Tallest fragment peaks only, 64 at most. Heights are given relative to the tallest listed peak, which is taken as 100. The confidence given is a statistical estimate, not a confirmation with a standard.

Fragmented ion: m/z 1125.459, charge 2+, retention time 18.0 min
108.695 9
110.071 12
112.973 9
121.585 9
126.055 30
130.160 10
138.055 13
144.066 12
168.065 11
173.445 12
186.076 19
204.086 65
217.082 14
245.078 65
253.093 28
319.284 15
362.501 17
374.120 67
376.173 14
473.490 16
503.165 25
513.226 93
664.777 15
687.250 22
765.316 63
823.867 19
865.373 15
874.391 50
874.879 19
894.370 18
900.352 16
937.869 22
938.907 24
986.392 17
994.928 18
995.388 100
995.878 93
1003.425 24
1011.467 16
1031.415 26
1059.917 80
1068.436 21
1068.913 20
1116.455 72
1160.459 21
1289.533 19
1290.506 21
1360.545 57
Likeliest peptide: DEEETTGKAEEHEHDHDEL
P(correct): 99%
Modified residues: none | Chemical formula: C90H132N26O42 | Matched intensity: 66% | Backbone bonds with an ion: 13 of 18 | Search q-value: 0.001 | Taxon: Diaphorina citri | Precursor neutral mass: 2248.903 Da | Stretches of unproven order: D1-E2, T6-K8, A9-E10, H14-D15
Fragment assignments: 995.388 [b17(2+)]; 513.226 [y4]; 1059.917 [b18(2+)]; 1116.455 [precursor-H2O(2+)]; 374.120 [b3]; 245.078 [b2]; 765.316 [y6]; 1360.545 [y11]; 874.391 [y15(2+)]; 253.093 [int HD]; 1031.415 [y8]; 503.165 [b4]; 938.907 [y16(2+)]; 1003.425 [y17(2+)]; 687.250 [b6-H2O]; 937.869 [b16(2+)]; 1160.459 [y9]; 823.867 [y14(2+)]; 894.370 [y7]; 994.928 [y17-NH3(2+)]; 986.392 [b17-H2O(2+)]; 865.373 [y15-H2O(2+)]; 376.173 [y3]; 217.082 [a2]; 110.071 [immonium H]

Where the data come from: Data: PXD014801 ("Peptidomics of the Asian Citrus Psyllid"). Taxonomy: Diaphorina citri. Note that the peptides were measured with no protease digestion. Instrument: Orbitrap Fusion Lumos.